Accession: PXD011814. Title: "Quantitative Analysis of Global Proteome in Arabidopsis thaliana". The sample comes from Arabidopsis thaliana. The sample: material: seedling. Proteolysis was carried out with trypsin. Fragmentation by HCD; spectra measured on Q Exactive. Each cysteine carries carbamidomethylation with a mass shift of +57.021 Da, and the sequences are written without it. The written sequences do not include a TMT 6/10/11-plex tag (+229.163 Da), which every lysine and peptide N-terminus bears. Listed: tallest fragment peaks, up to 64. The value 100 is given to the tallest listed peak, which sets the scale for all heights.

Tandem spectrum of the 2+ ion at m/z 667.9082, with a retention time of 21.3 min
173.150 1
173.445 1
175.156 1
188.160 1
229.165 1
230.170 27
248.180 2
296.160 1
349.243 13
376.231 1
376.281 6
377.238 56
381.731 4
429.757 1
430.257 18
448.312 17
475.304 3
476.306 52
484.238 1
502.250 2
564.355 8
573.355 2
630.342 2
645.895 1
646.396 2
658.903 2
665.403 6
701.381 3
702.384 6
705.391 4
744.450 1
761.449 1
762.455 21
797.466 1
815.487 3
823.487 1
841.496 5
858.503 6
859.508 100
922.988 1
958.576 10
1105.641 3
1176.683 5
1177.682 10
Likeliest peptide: FVPPTSTK
P(correct): 0.99
Elemental formula: C57[13C]8H105N11[15N]2O16 | Share of listed intensity explained: 83% | From protein: Cytochrome B5 isoform D (CYTB5-D, Q9ZWT2) | Species: Arabidopsis thaliana
Fragment assignments: [(230.170, "whole tag"), (296.160, "internal-PPT"), (349.243, "a1"), (377.238, "b1"), (381.731, "y5^2"), (430.257, "y6^2"), (448.312, "a2"), (476.306, "b2"), (484.238, "internal-PPTST"), (564.355, "y3"), (573.355, "b3"), (658.903, "precursor-H2O^2"), (665.403, "y4"), (744.450, "y5-H2O"), (762.455, "y5"), (841.496, "y6-H2O"), (859.508, "y6"), (958.576, "y7")]